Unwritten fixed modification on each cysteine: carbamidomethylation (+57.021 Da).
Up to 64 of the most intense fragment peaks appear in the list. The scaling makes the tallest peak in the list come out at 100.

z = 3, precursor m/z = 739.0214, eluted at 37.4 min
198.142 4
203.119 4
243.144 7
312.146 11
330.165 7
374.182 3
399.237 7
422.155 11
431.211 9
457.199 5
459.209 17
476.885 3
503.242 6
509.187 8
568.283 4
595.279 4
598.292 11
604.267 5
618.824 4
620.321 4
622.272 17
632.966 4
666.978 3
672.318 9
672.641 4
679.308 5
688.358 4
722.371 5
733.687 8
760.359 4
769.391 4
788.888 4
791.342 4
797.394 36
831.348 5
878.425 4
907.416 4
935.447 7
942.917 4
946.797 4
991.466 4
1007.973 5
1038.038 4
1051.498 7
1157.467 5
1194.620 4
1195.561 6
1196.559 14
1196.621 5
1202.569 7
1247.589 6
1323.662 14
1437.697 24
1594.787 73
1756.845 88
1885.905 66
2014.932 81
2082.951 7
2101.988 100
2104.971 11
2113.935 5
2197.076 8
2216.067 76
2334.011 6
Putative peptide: LSEEYGVNKPFNDDELFAK
Estimated probability: 99%
Modifications: none; Molecular formula: C100H147N23O34; Theoretical neutral mass: 2214.0481 Da; Precursor error: -2.6 ppm; Intensity explained: 62%; Cleavages seen: 9 of 18; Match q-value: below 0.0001; Protein match: Predicted metalloprotease, contains C-terminal PDZ domain (SAMN05444388_105107, A0A1M5NS18); Residues: 440-458; Measured neutral mass: 2214.042 Da; Stretches of unproven order: G6-V7, P10-D13, D14-K19
Labelled peaks:
722.371 y6
1195.561 y10
598.292 y10++
1323.662 y11
1437.697 y12
797.394 y14++
1756.845 y15
1885.905 y16
2014.932 y17
1007.973 y17++
672.318 y17+++
2101.988 y18
1051.498 y18++
330.165 b3
459.209 b4
622.272 b5
788.888 y14-NH3++
604.267 b5-H2O
760.359 b7-H2O
1247.589 b11-NH3
431.211 a4
243.144 internal NK
399.237 internal GVNK
422.155 internal EEY
509.187 internal SEEY

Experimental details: The biological material was derived from Flavobacterium johnsoniae. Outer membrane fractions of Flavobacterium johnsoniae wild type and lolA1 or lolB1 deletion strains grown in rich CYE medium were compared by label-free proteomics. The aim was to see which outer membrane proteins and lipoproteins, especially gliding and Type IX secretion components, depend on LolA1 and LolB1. Digestion protease: trypsin. Instrument of acquisition: timsTOF Pro.